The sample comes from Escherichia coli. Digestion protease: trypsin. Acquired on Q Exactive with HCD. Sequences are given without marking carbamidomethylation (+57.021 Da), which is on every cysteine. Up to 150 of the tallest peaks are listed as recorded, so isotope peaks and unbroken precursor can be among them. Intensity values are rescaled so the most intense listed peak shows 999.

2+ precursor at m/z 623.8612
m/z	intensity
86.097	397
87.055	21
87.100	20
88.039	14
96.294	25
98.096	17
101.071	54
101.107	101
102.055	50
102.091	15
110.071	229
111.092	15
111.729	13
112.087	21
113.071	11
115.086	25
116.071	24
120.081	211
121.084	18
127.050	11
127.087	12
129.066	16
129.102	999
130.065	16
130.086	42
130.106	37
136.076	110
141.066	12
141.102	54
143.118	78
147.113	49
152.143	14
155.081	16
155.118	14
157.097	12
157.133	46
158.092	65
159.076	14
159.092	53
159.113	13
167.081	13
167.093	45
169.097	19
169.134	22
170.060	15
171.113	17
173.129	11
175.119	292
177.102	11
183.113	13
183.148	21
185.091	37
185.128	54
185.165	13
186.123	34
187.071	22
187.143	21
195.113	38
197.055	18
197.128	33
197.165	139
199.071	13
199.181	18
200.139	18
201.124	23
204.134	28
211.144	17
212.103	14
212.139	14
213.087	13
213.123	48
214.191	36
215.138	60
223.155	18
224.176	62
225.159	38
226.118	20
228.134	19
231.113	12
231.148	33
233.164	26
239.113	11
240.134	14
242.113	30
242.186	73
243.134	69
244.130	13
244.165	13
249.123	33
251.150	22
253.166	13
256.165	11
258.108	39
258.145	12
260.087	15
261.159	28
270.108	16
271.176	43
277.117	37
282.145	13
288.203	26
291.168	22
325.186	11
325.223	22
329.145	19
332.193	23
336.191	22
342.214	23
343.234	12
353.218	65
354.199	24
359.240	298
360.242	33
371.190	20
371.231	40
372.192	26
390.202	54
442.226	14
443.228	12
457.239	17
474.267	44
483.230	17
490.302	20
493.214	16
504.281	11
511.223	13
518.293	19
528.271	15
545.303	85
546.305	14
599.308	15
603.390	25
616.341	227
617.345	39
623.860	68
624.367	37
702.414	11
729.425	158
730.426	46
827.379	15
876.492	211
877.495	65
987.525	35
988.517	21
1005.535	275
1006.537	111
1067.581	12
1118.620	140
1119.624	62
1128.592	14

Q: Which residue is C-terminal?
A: Arginine [R].

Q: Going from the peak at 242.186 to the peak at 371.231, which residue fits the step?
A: For a gap of 129.045, the match is glutamate (E), with residue mass 129.043.

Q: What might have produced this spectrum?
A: KLEFLAADALR, probability 99%

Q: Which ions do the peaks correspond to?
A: 86.097 immonium L/I; 359.240 y3; 175.119 y1; 1005.535 y9; 616.341 y6; 120.081 immonium F; 876.492 y8; 729.425 y7; 1118.620 y10; 1006.537 y9 M+1; 101.107 a1; 545.303 y5; 242.186 b2; 243.134 internal LE; 623.860 prec^2+; 158.092 y1-NH3; 353.218 b3-H2O; 877.495 y8 M+1; 1119.624 y10 M+1; 224.176 b2-H2O; 215.138 internal LE-CO; 390.202 internal LEF; 185.128 internal LA; 102.055 immonium E; 157.133 internal LA-CO; 730.426 y7 M+1; 474.267 y4; 271.176 y2-NH3; 371.231 b3; 617.345 y6 M+1; 258.108 internal AAD; 225.159 b2-NH3; 277.117 internal EF; 624.367 prec^2+ M+1; 214.191 a2; 987.525 y9-H2O; 360.242 y3 M+1; 249.123 internal EF-CO; 261.159 internal FL; 233.164 internal FL-CO; 288.203 y2; 372.192 internal LEF-H2O; 354.199 b3-NH3; 342.214 y3-NH3; 187.071 internal AD; 112.087 immonium R-NH3; 490.302 a4; 87.100 immonium L/I M+1; 371.190 internal LAAD; 329.145 internal AADA; 518.293 b4; 121.084 immonium F M+1; 457.239 y4-NH3; 528.271 y5-NH3; 599.308 y6-NH3; 159.076 internal AD-CO; 546.305 y5 M+1; 88.039 immonium D; 343.234 a3; 702.414 b6; 256.165 internal LAA

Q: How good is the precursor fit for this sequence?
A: Computed m/z 623.8613, giving -0.2 ppm error.

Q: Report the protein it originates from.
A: D-cysteine desulfhydrase (dcyD, Q8XBC7), residues 54 to 64.

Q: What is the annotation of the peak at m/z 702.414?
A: The ion b6 accounts for m/z 702.414: the first 6 residues (KLEFLA), charge 1+.